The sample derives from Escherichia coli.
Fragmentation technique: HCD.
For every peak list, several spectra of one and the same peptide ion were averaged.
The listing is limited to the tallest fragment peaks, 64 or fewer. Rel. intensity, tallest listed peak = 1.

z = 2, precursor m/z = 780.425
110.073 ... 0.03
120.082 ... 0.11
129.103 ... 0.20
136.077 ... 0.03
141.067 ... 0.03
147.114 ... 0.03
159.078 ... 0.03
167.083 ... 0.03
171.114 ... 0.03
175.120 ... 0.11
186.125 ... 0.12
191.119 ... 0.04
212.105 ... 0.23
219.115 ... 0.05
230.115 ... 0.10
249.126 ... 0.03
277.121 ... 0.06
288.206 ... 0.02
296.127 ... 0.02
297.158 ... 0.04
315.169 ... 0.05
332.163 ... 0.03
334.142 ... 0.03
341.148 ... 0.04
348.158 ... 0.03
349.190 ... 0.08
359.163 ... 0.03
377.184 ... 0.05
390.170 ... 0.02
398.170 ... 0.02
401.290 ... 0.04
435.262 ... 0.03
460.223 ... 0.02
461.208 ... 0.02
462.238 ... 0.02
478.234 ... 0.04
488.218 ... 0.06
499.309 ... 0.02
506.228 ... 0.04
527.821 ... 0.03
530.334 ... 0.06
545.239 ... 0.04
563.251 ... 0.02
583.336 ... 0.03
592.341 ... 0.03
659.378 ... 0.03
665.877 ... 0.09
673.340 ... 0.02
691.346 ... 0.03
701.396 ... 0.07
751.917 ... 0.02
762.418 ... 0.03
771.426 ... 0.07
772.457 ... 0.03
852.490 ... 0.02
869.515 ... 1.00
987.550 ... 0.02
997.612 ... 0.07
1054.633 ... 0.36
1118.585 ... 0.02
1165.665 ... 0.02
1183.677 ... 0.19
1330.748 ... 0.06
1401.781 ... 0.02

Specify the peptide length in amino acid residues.
Number of residues: 14.

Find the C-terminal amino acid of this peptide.
Arginine, i.e. R.

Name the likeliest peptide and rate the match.
GTAFEGKPLEEIIR [very strong, 99%]

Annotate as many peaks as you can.
- imm. F, 120.082
- b2-H2O+, 141.067
- b2+, 159.078
- y1+, 175.120
- int. GK, 186.125
- int. AF-CO, 191.119
- b3-H2O+, 212.105
- int. AF, 219.115
- b3+, 230.115
- int. FE-CO, 249.126
- int. FE, 277.121
- y2+, 288.206
- int. EGK-H2O, 297.158
- int. EGK, 315.169
- int. FEG, 334.142
- int. AFE, 348.158
- a4+, 349.190
- b4+, 377.184
- y3+, 401.290
- y7++, 435.262
- int. FEGK, 462.238
- a5+, 478.234
- b5-H2O+, 488.218
- y8++, 499.309
- b5+, 506.228
- y9++, 527.821
- y4+, 530.334
- b6-H2O+, 545.239
- b6+, 563.251
- y10-H2O++, 583.336
- y10++, 592.341
- y5+, 659.378
- y11++, 665.877
- b7-H2O+, 673.340
- b7+, 691.346
- y12++, 701.396
- y13++, 751.917
- parent-H2O++, 771.426
- y6+, 772.457
- y7-NH3+, 852.490
- y7+, 869.515
- y8+, 997.612
- y9+, 1054.633
- y10-H2O+, 1165.665
- y10+, 1183.677
- y11+, 1330.748
- y12+, 1401.781

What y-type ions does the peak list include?
y1, y2, y3, y4, y5, y6, y7, y8, y9, y10, y11, y12 and y13.

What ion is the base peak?
m/z 869.515 is labelled y7+, which refers to the last 7 residues (PLEEIIR), charge 1+.